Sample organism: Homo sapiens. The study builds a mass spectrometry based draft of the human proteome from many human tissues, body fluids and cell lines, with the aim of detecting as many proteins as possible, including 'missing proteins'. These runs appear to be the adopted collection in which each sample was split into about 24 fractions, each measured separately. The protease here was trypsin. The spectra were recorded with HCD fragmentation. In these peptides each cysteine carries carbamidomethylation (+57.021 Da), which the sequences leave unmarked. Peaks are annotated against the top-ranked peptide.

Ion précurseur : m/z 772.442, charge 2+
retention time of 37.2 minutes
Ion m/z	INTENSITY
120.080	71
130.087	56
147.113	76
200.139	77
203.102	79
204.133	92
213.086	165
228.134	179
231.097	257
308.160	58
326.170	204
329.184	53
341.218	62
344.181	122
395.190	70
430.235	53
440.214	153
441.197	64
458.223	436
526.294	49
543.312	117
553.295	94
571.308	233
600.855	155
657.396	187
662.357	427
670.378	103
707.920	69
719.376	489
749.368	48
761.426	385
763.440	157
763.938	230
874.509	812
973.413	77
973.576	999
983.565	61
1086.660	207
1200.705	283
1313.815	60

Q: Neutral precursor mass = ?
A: The calculation (m/z − 1.00728) × 2 returns 1542.869 Da.

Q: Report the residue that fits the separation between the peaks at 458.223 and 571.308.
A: A residue mass of 113.084, that of leucine or isoleucine (L/I), matches the observed gap of 113.085.

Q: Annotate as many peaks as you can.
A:
130.087: y1-17
147.113: y1
200.139: int LN-28
203.102: a2
204.133: y2
213.086: b2-18
228.134: int LN
231.097: b2
326.170: b3-18
329.184: int TLN
341.218: int LNI
344.181: b3
440.214: b4-18
441.197: b4-17
458.223: b4
543.312: a5
553.295: b5-18
571.308: b5
600.855: y12^2
657.396: y13^2
662.357: y7
670.378: b6
707.920: y14^2
761.426: y8
763.440: parent-18^2
763.938: parent-18^2 13C
874.509: y9
973.576: y10
1086.660: y11
1200.705: y12

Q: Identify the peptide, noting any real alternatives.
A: ETLNIVLVGRSGTGK 99%

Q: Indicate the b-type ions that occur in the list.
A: b2, b3, b4, b5 and b6.

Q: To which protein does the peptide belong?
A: GTPase IMAP family member 8 (GIMAP8, Q8ND71), residues 437 to 451.

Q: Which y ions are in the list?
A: y1, y2, y7, y8, y9, y10, y11, y12, y13 and y14.

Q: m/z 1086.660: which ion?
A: m/z 1086.660: y11, the last 11 residues (IVLVGRSGTGK), charge 1+.